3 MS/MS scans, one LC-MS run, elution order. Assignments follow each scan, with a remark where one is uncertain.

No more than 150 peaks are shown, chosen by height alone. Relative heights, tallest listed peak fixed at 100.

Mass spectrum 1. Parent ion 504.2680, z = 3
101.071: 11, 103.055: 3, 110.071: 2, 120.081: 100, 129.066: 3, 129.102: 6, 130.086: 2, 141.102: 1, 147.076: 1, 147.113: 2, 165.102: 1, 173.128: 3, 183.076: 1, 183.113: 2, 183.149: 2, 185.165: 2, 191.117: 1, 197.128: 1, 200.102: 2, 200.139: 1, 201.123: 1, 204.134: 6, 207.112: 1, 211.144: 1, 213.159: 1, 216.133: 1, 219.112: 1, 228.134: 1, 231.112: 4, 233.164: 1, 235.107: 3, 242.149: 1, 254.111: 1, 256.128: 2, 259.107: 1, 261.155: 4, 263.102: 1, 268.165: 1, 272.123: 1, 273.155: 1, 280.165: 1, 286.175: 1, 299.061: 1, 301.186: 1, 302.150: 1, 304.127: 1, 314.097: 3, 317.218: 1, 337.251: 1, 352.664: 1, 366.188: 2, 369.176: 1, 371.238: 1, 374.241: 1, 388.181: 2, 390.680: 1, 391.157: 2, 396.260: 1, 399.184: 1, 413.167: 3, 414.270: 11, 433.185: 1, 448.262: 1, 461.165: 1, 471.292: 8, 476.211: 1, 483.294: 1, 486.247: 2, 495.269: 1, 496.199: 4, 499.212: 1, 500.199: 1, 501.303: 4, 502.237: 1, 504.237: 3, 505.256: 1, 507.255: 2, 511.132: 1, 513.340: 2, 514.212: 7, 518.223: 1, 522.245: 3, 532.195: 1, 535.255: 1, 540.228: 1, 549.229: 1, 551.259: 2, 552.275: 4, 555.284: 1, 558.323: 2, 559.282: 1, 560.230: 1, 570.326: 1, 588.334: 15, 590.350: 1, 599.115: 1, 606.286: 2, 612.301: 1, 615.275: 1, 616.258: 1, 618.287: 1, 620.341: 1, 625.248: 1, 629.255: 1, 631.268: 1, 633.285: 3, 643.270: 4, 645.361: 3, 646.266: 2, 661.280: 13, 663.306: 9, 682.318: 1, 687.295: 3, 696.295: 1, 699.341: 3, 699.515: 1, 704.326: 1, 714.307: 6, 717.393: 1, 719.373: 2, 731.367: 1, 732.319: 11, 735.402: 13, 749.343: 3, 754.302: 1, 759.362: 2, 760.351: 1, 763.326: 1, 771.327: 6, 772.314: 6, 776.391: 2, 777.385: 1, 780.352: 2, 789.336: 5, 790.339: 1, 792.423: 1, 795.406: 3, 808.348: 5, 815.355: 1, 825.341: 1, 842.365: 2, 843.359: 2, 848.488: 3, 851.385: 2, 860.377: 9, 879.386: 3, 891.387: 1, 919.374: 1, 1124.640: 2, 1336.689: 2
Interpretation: (cam)-SKDFQLFSSPLGK
Assignment confidence: low
Next best: SK(cam)DFQLFSSPLGK [very low]
The fragments leave the site open.
Neutral mass: 1509.782 Da
Peak labels (first sequence):
101.07  Imm-Q
120.08  Imm-F
129.10  y1-H2O
130.09  y1-NH3
147.11  y1
183.15  internal PL-CO
204.13  y2
207.11  internal FS-CO
211.14  internal PL
235.11  internal FS
242.15  y5-H2O^2
254.11  internal SSP-H2O
256.13  b2-NH3
263.10  internal DF
268.17  internal PLG
272.12  internal SSP
273.16  b2
317.22  y3
388.18  b3
391.16  internal DFQ
396.26  y4-H2O
414.27  y4
483.29  y5-H2O
501.30  y5
507.26  a4
518.22  b4-NH3
535.26  b4
570.33  y6-H2O
588.33  y6
663.31  b5
717.39  y7-H2O
735.40  y7
759.36  b6-NH3
776.39  b6
848.49  y8

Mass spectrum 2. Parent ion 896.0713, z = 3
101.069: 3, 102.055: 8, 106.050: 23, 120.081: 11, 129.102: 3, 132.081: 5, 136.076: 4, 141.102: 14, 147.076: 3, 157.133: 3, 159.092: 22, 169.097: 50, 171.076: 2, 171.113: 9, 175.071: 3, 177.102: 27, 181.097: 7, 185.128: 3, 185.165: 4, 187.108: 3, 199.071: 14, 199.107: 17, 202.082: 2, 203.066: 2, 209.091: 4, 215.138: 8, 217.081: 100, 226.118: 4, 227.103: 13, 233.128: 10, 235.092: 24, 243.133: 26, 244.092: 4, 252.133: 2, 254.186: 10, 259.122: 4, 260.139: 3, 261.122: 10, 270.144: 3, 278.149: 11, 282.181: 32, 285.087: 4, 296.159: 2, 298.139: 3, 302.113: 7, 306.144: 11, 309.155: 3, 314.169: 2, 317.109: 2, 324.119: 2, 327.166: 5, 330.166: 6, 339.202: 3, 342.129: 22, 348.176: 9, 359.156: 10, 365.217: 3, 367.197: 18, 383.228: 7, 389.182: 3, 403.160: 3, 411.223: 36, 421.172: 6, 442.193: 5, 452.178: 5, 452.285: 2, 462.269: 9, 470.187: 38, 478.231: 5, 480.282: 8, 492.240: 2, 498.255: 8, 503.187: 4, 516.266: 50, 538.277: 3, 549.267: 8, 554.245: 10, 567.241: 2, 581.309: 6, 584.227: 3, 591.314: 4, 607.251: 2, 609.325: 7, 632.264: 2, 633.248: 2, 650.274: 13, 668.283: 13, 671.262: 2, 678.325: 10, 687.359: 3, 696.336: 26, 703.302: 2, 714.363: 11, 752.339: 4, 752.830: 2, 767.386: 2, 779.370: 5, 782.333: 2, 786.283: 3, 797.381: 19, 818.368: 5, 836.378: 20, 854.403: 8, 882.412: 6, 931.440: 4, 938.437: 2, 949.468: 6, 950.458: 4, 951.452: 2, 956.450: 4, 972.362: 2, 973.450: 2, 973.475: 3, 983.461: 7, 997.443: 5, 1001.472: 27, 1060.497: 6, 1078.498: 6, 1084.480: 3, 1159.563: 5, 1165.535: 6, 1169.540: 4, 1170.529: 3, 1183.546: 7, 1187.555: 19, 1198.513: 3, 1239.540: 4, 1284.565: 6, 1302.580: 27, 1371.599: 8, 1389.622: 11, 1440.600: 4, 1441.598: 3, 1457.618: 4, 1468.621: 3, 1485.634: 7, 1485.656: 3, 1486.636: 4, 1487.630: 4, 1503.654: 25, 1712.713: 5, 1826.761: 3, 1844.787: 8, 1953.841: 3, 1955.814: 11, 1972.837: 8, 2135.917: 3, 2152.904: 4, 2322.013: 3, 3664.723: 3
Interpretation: (cam)-FTDKFTGFWDSNPEDQPTPAIES
Assignment confidence: medium
Neutral mass: 2685.192 Da
Peak labels:
102.06  Imm-E
106.05  y1
120.08  Imm-F
141.10  internal PA-CO
157.13  internal AI-CO
159.09  Imm-W
169.10  internal PA
171.11  internal PT-CO
175.07  internal DS-CO
177.10  a1
181.10  internal PT-H2O
185.13  internal AI
199.11  internal PT
202.08  internal SN
203.07  internal DS
209.09  internal PE-H2O
215.14  internal IE-CO
217.08  y2-H2O
226.12  internal QP
227.10  internal PE
235.09  y2
243.13  internal IE
244.09  internal DQ
252.13  internal TPA-H2O
270.14  internal TPA
278.15  a2
282.18  internal PAI
296.16  internal PTP
302.11  internal WD
306.14  b2
309.16  internal QPT-H2O
314.17  internal AIE
317.11  internal DSN
324.12  internal PED-H2O
327.17  internal QPT
330.17  y3-H2O
342.13  internal PED
348.18  y3
367.20  internal PTPA
383.23  internal TPAI
403.16  b3-H2O
411.22  internal PAIE
421.17  b3
442.19  internal DQPT
470.19  internal PEDQ
480.28  internal PTPAI
492.24  b8-H2O^2
498.26  y5-H2O
503.19  internal WDSN
516.27  y5
549.27  b4
567.24  internal PEDQP
609.33  internal PTPAIE
678.33  b5-H2O
696.34  b5
714.36  y7
752.34  b12^2
779.37  b6-H2O
797.38  b6
854.40  b7
973.48  a8
983.46  b8-H2O
1001.47  b8
1159.56  a9
1165.54  y11-H2O
1169.54  b9-H2O
1183.55  y11
1187.56  b9
1284.57  b10-H2O
1302.58  b10
1371.60  b11-H2O
1389.62  b11
1485.63  b12-H2O
1486.64  b12-H2O+i
1487.63  b12-H2O+2i
1503.65  b12
1712.71  b14-NH3
1826.76  b15-H2O
1844.79  b15
1955.81  b16-NH3
1972.84  b16
2152.90  b18-H2O
2322.01  b20-NH3

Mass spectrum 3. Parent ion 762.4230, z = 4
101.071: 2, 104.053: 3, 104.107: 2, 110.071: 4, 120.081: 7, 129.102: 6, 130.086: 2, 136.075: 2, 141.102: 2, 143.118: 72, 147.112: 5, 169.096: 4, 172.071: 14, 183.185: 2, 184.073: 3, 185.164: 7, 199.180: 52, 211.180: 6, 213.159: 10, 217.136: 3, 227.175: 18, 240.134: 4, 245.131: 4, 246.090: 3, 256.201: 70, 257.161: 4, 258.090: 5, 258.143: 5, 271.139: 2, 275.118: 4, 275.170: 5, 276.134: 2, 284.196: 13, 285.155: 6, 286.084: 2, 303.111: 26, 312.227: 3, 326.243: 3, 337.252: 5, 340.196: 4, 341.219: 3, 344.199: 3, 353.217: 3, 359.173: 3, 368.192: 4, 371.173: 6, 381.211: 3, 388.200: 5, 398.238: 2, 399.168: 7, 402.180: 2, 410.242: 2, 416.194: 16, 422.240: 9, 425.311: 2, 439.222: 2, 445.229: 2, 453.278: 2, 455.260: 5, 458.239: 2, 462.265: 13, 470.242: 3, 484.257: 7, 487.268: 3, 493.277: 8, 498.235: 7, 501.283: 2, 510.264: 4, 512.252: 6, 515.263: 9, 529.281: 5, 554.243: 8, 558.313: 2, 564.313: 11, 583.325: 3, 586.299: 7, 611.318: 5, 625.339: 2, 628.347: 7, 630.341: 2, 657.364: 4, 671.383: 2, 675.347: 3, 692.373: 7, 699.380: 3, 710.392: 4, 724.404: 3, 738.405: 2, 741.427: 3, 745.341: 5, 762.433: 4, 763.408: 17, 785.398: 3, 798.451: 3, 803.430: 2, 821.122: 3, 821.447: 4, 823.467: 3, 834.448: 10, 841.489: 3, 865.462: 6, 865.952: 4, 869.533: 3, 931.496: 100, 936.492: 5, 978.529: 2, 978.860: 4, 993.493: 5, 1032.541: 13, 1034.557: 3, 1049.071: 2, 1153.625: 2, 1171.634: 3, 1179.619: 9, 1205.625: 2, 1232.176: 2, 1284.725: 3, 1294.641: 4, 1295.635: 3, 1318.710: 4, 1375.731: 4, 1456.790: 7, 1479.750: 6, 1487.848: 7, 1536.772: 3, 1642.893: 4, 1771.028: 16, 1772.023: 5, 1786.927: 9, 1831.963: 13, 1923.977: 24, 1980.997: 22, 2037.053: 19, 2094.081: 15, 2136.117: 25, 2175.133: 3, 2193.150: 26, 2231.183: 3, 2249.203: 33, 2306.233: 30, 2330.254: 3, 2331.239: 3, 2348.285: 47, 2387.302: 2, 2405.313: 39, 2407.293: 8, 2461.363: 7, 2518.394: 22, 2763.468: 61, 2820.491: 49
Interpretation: LLGNMIVIVLGH(cam)HLGKDFTPAAQAAFQK
Assignment confidence: very low
Next best: LLGNMIVIVLGHH(cam)LGKDFTPAAQAAFQK [very low]; (cam)-LLGNMIVIVLGHHLGKDFTPAAQAAFQK [very low]
The fragments leave the site open.
Neutral mass: 3045.663 Da
Peak labels (first sequence):
101.07  Imm-Q
104.05  Imm-M
110.07  Imm-H
120.08  Imm-F
129.10  y1-H2O
130.09  y1-NH3
141.10  internal PA-CO
147.11  y1
169.10  internal PA
172.07  internal GN
185.16  internal IV-CO
199.18  a2
213.16  internal IV
217.14  internal MI-CO
227.18  b2
240.13  internal PAA
245.13  internal MI
246.09  internal NM
256.20  a3
257.16  y2-H2O
258.14  y2-NH3
271.14  internal AAQ
275.17  y2
276.13  internal FQ
284.20  b3
285.16  internal LGN
303.11  internal GNM
312.23  internal VIV
326.24  internal IVI
344.20  internal MIV
359.17  internal NMI
368.19  internal PAAQ
381.21  b4-NH3
398.24  b4
416.19  internal LGNM
422.24  y3
425.31  internal IVIV
445.23  internal H(cam)HL
458.24  internal NMIV
493.28  y4
501.28  a5
510.26  internal PAAQAA
512.25  b5-NH3
529.28  b5
564.31  y5
625.34  b6-NH3
675.35  y6-NH3
692.37  y6
724.40  b7-NH3
738.41  b20^3
741.43  b7
834.45  y8
865.46  y16^2
931.50  y9
978.53  y27^3
978.86  y27^3+i
1032.54  y10
1153.63  y21^2
1179.62  y11
1294.64  y12
1295.64  y12+i
1479.75  y14
1923.98  y17
1981.00  y18
2094.08  y19
2175.13  y20-H2O
2193.15  y20
2306.23  y21
2387.30  y22-H2O
2405.31  y22
2518.39  y23
2763.47  y25
2820.49  y26

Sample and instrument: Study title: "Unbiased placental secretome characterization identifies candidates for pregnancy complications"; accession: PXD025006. Sample: Mus musculus. Digestion protease: trypsin. Mass spectrometer: Q Exactive.